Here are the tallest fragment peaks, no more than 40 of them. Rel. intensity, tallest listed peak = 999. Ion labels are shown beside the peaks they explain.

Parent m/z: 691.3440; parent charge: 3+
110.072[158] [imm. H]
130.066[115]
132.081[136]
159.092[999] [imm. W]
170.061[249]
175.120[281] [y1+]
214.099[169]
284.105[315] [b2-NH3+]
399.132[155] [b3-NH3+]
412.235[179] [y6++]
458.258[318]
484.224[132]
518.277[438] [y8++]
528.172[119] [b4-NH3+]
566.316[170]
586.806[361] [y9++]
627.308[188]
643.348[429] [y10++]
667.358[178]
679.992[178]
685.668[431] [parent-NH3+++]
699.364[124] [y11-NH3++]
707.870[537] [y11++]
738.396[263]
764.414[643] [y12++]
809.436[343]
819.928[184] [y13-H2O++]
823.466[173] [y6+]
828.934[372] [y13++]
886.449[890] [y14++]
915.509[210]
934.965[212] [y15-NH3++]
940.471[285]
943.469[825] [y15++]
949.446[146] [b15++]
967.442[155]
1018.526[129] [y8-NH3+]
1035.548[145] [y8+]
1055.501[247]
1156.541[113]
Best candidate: WNDELELHPDTIFMRR, 0.99
Modifications: none; Monoisotopic mass: 2070.9945 Da; Mass error: +7.5 ppm; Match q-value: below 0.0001; From protein: Phosphoenolpyruvate synthase (C3Y92_12885, A0A4P6HLI7); Neutral mass: 2071.010 Da

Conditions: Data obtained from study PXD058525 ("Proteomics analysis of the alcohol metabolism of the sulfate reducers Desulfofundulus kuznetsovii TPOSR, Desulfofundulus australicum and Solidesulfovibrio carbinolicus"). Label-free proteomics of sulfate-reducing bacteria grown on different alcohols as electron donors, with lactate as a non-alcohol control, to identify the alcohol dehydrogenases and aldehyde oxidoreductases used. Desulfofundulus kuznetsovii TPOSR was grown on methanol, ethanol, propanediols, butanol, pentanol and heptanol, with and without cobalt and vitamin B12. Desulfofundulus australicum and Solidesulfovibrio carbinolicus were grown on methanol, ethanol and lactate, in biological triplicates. Mid-exponential cells pelleted, sonicated, reduced (DTT), urea-denatured, acrylamide-alkylated, protein aggregation capture on magnetic beads, on-bead trypsin digestion, C8 cleanup; label-free nLC-MS/MS on Orbitrap Exploris 480. Experimental condition: material: cells; genotype: wild type; treatment: electron donor: methanol; dose: 20 mM; medium: sulfate basal medium with cobalt and vitamin B12; time: mid-exponential phase. The peptides come from proteins digested with trypsin. The fragmentation method was HCD, and the measurements were made on Orbitrap Exploris 480.